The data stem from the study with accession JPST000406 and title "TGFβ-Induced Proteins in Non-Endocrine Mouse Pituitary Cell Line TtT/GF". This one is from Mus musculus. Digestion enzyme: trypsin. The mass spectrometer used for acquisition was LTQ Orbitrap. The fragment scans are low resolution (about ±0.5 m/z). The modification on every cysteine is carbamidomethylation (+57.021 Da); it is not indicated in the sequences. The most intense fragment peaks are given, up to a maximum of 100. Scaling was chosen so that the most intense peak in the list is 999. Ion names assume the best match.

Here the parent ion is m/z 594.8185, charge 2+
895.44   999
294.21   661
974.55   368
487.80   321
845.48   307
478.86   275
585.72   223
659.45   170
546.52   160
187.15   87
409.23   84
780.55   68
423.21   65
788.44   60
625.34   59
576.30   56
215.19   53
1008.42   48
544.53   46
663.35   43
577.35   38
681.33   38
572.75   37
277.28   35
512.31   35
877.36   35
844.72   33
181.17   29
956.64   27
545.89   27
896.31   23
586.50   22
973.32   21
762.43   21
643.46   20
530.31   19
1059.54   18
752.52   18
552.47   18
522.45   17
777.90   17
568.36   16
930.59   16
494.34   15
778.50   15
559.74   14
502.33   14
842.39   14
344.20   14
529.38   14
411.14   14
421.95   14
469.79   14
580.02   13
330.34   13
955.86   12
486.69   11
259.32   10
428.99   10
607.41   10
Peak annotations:
181.17 → y_1
294.21 → y_2
409.23 → y_3
546.52 → y_4
659.45 → y_5
788.44 → y_6
845.48 → y_7
423.21 → y_7^2
974.55 → y_8
487.80 → y_8^2
544.53 → y_9^2
215.19 → b_2
530.31 → b_5
643.46 → b_6
780.55 → b_7
895.44 → b_8
1008.42 → b_9
277.28 → y_2-17
956.64 → y_8-18
478.86 → y_8-18^2
512.31 → b_5-18
625.34 → b_6-18
762.43 → b_7-18
877.36 → b_8-18
187.15 → a_2
585.72 → parent-18^2
896.31 → b_8 iso1
Sequence: TLEGELHDLR(+6.02), 99%
Modifications: a heavy SILAC label on R10
Formula: C44[13C]6H83N15O18
Theoretical neutral mass: 1187.6242 Da
Precursor error: -1.5 ppm
Explained intensity: 87%
Cleavages seen: 9 of 9
Taxon: Mus musculus
Observed mass: 1187.622 Da